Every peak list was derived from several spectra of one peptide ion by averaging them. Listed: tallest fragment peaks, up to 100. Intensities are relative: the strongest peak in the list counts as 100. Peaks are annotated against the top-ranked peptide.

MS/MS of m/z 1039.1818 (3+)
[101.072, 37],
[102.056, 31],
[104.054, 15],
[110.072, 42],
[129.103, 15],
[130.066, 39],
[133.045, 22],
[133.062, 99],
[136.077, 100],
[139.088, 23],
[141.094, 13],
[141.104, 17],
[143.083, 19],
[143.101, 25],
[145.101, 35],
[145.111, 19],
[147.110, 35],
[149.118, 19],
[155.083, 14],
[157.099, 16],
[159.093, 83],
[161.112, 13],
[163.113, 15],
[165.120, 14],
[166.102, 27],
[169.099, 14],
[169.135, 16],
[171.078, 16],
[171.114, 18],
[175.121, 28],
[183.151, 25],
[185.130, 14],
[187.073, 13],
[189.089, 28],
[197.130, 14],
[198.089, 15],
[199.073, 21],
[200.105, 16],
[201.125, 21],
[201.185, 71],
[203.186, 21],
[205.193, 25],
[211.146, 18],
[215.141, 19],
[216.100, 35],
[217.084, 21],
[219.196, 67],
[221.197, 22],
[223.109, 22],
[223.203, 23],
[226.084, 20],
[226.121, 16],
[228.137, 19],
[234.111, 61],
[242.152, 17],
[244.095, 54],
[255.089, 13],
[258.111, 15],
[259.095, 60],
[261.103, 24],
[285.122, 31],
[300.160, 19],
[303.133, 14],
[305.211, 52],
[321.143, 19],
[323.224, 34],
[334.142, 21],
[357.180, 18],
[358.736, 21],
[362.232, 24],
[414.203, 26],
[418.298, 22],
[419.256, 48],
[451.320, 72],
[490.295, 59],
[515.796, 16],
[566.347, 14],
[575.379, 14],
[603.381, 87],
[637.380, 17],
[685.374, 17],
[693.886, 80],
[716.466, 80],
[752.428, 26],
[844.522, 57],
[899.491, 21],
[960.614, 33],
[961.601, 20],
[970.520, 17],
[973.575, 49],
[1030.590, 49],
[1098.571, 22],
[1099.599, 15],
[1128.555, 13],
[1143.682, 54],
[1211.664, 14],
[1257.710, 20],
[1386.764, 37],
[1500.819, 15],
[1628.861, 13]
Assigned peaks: {"133.062": "y(1) +N", "234.111": "y(2) +T", "321.143": "y(3) +S", "362.232": "b(1) +(+304.21)-G", "490.295": "b(2) +Q", "603.381": "b(3) +I", "716.466": "b(4) +L", "844.522": "b(5) +Q", "973.575": "b(6) +E", "1030.590": "b(7) +G", "1143.682": "b(8) +I", "1257.710": "b(9) +N", "1386.764": "b(10) +E", "216.100": "y(2)-H2O", "217.084": "y(2)-NH3", "303.133": "y(3)-H2O", "575.379": "a(3)", "242.152": "int LGA", "300.160": "int EGI", "357.180": "int INE", "414.203": "int EGIN", "101.072": "immonium Q", "102.056": "immonium E", "133.045": "immonium C(cam)", "136.077": "immonium Y", "159.093": "immonium W", "305.211": "tag ion"}
Peptide matches:
* (+304.21)-GQILQEGINELGAGC(+57.02)SWLAAATSYSTN	0.99
Modifications: an iTRAQ 8-plex tag on the N-terminus and carbamidomethylation on C15; Molecular formula: C127[13C]7H211N36[15N]O46S; Monoisotopic mass: 3114.5235 Da; Intensity explained: 40%; Cleavages seen: 13 of 26; Organism: Escherichia coli; Order not fixed by the main ion series: L11-Y24

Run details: The sample was sourced from Escherichia coli. The method of fragmentation was HCD.